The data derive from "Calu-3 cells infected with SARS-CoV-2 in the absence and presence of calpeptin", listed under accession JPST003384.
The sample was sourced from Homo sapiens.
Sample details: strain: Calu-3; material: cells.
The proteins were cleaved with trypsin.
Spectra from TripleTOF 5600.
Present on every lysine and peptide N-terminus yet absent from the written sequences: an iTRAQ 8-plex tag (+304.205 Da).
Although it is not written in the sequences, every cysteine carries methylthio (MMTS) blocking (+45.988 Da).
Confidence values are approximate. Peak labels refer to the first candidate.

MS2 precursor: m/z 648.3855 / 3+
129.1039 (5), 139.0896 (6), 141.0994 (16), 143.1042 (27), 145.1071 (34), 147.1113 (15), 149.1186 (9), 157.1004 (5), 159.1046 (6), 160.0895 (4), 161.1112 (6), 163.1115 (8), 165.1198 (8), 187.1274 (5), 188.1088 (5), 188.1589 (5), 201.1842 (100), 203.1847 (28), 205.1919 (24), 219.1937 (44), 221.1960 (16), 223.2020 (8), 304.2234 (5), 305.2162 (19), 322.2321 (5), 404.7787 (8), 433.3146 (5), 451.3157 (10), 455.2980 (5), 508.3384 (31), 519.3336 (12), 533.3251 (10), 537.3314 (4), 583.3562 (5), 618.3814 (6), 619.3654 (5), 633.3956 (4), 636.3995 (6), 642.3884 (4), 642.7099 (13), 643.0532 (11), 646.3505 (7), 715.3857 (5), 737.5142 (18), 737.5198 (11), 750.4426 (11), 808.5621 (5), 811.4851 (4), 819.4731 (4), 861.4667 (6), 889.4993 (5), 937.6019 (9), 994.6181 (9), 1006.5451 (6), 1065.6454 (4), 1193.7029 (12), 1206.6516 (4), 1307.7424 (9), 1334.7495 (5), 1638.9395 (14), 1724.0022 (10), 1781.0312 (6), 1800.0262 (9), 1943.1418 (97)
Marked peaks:
- p+, 1943.14
- y2+, 508.34
- b1+, 737.51
- p-NH3+++, 642.71
- b6+, 1193.70
- y4+, 750.44
- y1+, 451.32
- b5++, 533.33
- b7+, 1307.74
- b3+, 937.60
- b4+, 994.62
- b2++, 404.78
- y7+, 1006.55
- y3+, 636.40
- y5-NH3+, 861.47
- y3-NH3+, 619.37
- b2+, 808.56
- b5+, 1065.65
- p-H2O+++, 642.39
- y9+, 1206.65
Assignment: KAEGAQNQGK
Estimated probability: 99%
Elemental formula: C62[13C]21H143N24[15N]3O25; Monoisotopic mass: 1942.1364 Da; Backbone bonds with an ion: 9 of 9; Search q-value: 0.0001; Protein match: Ribosome-binding protein 1 (RRBP1, Q9P2E9); Precursor neutral mass: 1942.135 Da; Residues the ladder does not order: none